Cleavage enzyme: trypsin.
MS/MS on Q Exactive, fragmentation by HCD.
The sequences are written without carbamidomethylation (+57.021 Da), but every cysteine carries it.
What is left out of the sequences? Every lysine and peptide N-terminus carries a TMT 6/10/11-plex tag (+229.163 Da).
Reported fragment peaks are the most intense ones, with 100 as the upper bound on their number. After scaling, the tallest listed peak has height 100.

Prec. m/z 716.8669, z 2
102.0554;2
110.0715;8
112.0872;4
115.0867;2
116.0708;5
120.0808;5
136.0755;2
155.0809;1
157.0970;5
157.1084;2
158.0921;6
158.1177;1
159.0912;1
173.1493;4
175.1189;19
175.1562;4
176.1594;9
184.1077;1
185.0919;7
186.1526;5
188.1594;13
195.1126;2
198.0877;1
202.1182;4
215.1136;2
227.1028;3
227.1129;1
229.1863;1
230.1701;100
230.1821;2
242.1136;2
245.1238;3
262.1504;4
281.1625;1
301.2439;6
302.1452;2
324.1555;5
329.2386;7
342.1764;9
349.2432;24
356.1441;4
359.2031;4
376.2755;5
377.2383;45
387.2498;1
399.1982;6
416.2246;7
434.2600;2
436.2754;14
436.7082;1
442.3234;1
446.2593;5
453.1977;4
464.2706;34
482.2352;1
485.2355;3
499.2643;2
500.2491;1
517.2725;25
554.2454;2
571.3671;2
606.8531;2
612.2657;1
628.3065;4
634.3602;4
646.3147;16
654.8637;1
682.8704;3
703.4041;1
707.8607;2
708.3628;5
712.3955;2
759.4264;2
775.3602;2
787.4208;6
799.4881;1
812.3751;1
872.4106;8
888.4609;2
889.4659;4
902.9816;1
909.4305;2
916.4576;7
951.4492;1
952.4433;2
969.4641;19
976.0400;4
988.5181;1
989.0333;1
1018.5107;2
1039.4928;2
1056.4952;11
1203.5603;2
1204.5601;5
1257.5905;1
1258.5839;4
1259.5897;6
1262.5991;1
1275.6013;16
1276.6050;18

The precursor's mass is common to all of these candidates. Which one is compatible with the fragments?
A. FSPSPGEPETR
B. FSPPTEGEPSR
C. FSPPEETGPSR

C fits best. Counting the matched b and y ions gives 8 for A, 13 for B and 16 for C.

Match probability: 0.99
Peak annotations: {"175.1189": "y1+", "262.1504": "y2+", "359.2031": "y3+", "416.2246": "y4+", "517.2725": "y5+", "646.3147": "y6+", "775.3602": "y7+", "872.4106": "y8+", "436.7082": "y8++", "969.4641": "y9+", "485.2355": "y9++", "1056.4952": "y10+", "377.2383": "b1+", "464.2706": "b2+", "787.4208": "b5+", "916.4576": "b6+", "157.1084": "y1-H2O+", "158.0921": "y1-NH3+", "245.1238": "y2-NH3+", "342.1764": "y3-NH3+", "399.1982": "y4-NH3+", "499.2643": "y5-H2O+", "500.2491": "y5-NH3+", "628.3065": "y6-H2O+", "951.4492": "y9-H2O+", "952.4433": "y9-NH3+", "446.2593": "b2-H2O+", "349.2432": "a1+", "436.2754": "a2+", "759.4264": "a5+", "888.4609": "a6+", "707.8607": "precursor-H2O++", "155.0809": "internal GP", "157.0970": "internal SP-CO", "185.0919": "internal SP", "195.1126": "internal PP", "227.1028": "internal PE", "242.1136": "internal GPS", "324.1555": "internal PPE", "356.1441": "internal PEE", "453.1977": "internal PPEE", "554.2454": "internal PPEET", "102.0554": "imm. E", "112.0872": "imm. R-NH3", "120.0808": "imm. F", "230.1701": "intact tag"}